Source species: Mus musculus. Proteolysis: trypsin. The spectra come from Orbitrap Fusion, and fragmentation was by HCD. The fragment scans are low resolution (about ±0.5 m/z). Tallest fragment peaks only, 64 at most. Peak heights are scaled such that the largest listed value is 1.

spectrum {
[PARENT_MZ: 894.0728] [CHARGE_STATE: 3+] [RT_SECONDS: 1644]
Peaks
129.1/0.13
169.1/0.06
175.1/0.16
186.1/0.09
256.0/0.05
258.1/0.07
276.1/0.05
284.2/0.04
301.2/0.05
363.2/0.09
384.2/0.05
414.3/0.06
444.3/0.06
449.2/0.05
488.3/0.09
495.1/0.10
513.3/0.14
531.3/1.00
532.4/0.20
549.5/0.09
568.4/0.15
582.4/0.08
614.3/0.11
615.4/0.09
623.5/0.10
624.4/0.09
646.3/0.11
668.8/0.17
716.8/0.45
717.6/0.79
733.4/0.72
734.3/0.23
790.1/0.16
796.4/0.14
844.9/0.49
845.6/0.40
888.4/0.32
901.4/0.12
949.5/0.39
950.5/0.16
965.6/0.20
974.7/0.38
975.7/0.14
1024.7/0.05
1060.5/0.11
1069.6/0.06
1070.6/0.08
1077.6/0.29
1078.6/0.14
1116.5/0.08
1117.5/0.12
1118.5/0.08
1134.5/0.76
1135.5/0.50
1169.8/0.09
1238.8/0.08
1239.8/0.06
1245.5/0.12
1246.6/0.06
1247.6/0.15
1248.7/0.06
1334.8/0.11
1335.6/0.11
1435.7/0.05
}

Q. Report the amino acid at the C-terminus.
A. It is arginine (R).

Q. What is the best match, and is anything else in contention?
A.
  GKEESCVPASQETSLGQDTSDPASTR [0.99]

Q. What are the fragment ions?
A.
169.1 b2-NH3
175.1 y1
186.1 b2
258.1 y2-H2O
276.1 y2
363.2 y3
444.3 b4
495.1 b10 2+
513.3 b5-H2O or y5-H2O
531.3 y5 or b5
623.5 b12 2+
646.3 y6
717.6 b14 2+
733.4 y7 or b7
888.4 prec-H2O 3+
901.4 b9
949.5 y9
950.5 y9 isotope
965.6 b19-H2O 2+ or y19-H2O 2+
974.7 y19 2+ or b19 2+
1060.5 y10-NH3
1077.6 y10
1078.6 y10 isotope
1116.5 b11
1117.5 y11-NH3
1118.5 y11-NH3 isotope
1134.5 y11
1135.5 y11 isotope
1245.5 b12
1246.6 b12 isotope
1247.6 y12
1248.7 y12 isotope
1334.8 y13
1335.6 y13 isotope
1435.7 y14

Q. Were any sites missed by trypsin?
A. Missed cleavages: 1; C-terminal to K2.

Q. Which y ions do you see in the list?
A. y1, y2, y3, y6, y9, y10, y11, y12, y13 and y14.